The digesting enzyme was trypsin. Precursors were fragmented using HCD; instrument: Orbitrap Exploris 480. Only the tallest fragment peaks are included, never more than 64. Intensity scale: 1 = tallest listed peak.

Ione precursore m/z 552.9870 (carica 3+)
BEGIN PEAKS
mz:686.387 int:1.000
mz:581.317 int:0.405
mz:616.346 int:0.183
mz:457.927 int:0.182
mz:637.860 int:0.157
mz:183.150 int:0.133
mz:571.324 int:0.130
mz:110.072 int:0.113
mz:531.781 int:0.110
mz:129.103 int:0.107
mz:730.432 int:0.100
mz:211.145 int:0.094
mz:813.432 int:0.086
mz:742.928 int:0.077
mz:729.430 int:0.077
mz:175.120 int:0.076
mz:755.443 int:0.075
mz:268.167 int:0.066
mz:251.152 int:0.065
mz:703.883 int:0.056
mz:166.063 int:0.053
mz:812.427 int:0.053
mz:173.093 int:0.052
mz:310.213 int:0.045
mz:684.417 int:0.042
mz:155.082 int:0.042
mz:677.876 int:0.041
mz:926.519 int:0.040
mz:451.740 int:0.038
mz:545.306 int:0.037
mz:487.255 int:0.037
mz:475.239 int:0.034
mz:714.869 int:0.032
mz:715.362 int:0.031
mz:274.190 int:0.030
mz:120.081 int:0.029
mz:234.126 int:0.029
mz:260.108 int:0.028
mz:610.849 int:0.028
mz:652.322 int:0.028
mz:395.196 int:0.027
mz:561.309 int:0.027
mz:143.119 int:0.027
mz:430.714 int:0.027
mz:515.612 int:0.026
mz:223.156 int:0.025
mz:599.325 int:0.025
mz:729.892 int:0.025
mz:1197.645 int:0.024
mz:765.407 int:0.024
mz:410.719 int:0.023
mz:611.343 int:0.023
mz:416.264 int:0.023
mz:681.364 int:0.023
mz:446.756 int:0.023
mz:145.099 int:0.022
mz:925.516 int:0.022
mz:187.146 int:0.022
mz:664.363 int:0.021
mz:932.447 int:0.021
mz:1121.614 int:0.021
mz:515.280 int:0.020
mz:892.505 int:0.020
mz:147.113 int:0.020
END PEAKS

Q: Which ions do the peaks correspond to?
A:
175.120 y1 +R
561.309 y4 +RTE
410.719 y7²⁺ +TTG
475.239 y8²⁺ +E
531.781 y9²⁺ +I
581.317 y10²⁺ +V
637.860 y11²⁺ +I
686.387 y12²⁺ +P
457.927 y12³⁺
742.928 y13²⁺ +I
173.093 b2 +AT
932.447 y8-NH3
677.876 y12-NH3²⁺
155.082 b2-H2O
268.167 b3-H2O
145.099 a2
183.150 int IP-CO
211.145 int IP
310.213 int PIV

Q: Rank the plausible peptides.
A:
1. ATIPIVIETTGRTER | 99%
Likely also present: IKGQGDVNIIAEQIR (3+), giving y3 416.264, y4 545.306, y5 616.346, y6 729.430, b8 812.427, b9 925.516